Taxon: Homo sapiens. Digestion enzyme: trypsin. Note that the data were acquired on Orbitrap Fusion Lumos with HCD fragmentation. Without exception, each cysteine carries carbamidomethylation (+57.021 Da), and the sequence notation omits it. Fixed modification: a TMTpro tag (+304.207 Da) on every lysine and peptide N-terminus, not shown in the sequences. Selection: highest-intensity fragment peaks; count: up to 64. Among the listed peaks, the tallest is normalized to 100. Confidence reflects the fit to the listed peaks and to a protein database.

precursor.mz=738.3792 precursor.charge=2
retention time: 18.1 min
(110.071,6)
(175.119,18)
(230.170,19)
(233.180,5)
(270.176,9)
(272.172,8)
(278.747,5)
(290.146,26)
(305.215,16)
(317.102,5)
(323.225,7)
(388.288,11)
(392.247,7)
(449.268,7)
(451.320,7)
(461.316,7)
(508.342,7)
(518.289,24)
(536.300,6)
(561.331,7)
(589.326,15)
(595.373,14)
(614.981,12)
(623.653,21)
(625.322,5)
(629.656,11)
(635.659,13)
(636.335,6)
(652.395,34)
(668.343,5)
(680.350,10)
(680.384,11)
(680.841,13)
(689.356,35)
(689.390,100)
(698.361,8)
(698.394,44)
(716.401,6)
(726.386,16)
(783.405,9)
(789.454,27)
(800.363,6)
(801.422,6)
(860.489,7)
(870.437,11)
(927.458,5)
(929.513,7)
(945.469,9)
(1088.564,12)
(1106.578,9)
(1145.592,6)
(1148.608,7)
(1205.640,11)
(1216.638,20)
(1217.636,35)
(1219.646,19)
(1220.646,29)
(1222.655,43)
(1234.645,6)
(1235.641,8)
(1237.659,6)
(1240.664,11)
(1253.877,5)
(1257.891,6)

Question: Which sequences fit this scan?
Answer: SGS[Phospho]AHGSGK
ID confidence: near certain

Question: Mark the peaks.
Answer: 689.390 precursor-H3PO4++ | 652.395 y4 | 789.454 y5 | 518.289 b3-H3PO4 | 726.386 b5-H3PO4 | 305.215 tag ion | 589.326 b4-H3PO4 | 595.373 y3 | 870.437 b7-H3PO4 | 783.405 b6-H3PO4 | 929.513 y7-H3PO4 | 508.342 y2 | 449.268 b2 | 860.489 y6 | 451.320 y1 | 392.247 b1 | 110.071 immonium H | 927.458 b8-H3PO4

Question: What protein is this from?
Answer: Transformer-2 protein homolog beta (TRA2B, P62995), residues 20 to 28.

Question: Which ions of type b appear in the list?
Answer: b1 and b2.